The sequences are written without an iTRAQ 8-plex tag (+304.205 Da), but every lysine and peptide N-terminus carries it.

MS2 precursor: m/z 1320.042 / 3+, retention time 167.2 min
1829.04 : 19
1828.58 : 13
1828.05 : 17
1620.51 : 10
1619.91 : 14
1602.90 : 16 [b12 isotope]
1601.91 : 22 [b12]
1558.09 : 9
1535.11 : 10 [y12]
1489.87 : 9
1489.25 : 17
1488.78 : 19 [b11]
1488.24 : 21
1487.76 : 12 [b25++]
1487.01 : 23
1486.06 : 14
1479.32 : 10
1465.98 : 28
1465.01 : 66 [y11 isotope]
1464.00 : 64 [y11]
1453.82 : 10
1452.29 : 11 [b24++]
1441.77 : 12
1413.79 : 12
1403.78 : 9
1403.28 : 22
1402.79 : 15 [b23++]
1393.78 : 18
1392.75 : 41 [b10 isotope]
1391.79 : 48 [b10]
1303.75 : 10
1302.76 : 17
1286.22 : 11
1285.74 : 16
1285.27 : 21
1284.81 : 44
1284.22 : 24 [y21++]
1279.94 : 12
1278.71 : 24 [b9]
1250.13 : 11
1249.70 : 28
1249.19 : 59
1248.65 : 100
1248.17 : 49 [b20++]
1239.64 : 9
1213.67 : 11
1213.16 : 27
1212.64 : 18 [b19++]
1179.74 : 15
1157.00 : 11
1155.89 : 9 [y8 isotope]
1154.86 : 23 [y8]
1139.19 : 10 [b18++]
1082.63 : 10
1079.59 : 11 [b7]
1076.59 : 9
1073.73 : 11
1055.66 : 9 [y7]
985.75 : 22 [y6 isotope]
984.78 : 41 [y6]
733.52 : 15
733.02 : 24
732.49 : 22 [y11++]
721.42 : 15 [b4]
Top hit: TEADTEQQALPLPDLAEQFAPPDVAPPLLIK and a sodium ion in place of a proton (+21.982 Da), position not fixed by the fragments
P(correct): 0.40

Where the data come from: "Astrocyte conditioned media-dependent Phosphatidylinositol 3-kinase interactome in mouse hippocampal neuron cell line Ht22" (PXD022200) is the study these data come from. Biological source: Mus musculus. The sample: strain: Ht22; material: cells; extract: PI3K p85 immunoprecipitate; mixed channels: astrocyte conditioned media x3, cell-free media x3, blocking-peptide negative control. Enzyme: trypsin. Mass spectrometer Orbitrap Fusion, fragmentation CID. Expect fragment mass errors of up to 0.5 m/z.